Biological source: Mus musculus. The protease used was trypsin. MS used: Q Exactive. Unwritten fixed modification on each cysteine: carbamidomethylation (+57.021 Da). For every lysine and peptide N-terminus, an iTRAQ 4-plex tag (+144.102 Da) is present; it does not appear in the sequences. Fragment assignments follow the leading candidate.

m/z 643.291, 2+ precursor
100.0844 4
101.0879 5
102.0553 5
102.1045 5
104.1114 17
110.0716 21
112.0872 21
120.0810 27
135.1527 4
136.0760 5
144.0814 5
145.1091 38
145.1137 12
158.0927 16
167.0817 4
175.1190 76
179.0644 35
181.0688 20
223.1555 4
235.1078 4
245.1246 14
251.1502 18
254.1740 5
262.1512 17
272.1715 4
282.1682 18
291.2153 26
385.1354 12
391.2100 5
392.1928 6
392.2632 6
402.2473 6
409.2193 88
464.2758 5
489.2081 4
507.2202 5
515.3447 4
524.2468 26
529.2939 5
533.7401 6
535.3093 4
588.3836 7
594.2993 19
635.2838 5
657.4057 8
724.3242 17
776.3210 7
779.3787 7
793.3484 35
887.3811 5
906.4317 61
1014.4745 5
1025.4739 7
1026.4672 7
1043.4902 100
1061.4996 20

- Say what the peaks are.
  175.1190: y(1)+ +R
262.1512: y(2)+ +S
409.2193: y(3)+ +F
524.2468: y(4)+ +D
724.3242: y(6)+ +AE
282.1682: b(1)+ +H
158.0927: y(1)-NH3+
245.1246: y(2)-NH3+
391.2100: y(3)-H2O+
392.1928: y(3)-NH3+
507.2202: y(4)-NH3+
635.2838: y(5)-H2O+
793.3484: y(7)-H3PO4+
906.4317: y(8)-H3PO4+
464.2758: b(3)-H3PO4+
535.3093: b(4)-H3PO4+
779.3787: b(6)-H3PO4+
254.1740: a(1)+
594.2993: parent-H3PO4++
235.1078: internal-FS
102.0553: immonium E
110.0716: immonium H
112.0872: immonium R-NH3
120.0810: immonium F
145.1091: intact tag

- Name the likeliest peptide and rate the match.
  HLS(ph)AEDFSR
Confidence in the match: 99%

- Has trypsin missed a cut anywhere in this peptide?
  No missed cleavages.

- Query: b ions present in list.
  b1.